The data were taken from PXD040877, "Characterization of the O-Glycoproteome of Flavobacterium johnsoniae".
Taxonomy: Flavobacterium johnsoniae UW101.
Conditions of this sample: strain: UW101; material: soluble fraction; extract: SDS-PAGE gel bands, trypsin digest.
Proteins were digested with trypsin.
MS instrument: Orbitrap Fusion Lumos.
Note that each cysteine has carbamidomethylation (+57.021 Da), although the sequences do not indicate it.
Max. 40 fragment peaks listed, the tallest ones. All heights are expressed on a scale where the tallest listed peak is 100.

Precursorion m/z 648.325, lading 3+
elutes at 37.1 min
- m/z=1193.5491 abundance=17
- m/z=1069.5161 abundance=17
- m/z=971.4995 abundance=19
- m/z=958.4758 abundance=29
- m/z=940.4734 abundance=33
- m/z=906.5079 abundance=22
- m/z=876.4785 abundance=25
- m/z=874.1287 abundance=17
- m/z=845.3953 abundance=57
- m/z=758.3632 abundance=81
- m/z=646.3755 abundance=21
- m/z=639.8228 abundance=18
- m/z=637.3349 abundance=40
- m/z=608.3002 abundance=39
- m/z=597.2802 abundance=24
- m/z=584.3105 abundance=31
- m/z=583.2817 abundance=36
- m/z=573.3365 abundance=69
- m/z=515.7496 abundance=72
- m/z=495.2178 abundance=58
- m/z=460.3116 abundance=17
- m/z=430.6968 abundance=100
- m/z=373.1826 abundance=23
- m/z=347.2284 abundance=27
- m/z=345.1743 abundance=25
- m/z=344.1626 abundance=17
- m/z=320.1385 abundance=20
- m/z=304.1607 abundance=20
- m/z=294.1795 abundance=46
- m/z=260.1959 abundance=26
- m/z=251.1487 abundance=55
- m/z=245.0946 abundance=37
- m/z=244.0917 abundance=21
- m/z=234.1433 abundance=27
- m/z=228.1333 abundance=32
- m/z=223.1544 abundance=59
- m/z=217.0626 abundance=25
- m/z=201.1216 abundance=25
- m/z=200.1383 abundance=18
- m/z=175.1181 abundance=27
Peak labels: y2 at 294.1795 | y5 at 637.3349 | b2 at 251.1487 | b4 at 495.2178 | b5 at 608.3002 | b6++ at 373.1826 | b7++ at 430.6968 | b9++ at 515.7496 | b10 at 1193.5491 | b10++ at 597.2802 | y5-CH4SO at 573.3365 | y8-CH4SO at 906.5079 | a2 at 223.1544 | internal PM[Oxidation]V at 344.1626
Candidate peptides:
- HIEDLHDLGYIPM[Oxidation]VFK - 0.99
Modifications: oxidation on M13 | Chemical formula: C90H135N21O25S | Share of listed intensity explained: 47% | Cleavages seen: 9 of 15 | Species: Flavobacterium johnsoniae | Measured neutral mass: 1941.953 Da | Residues the ladder does not order: H1-I2, E3-D4, L8-G9, P12-V14, F15-K16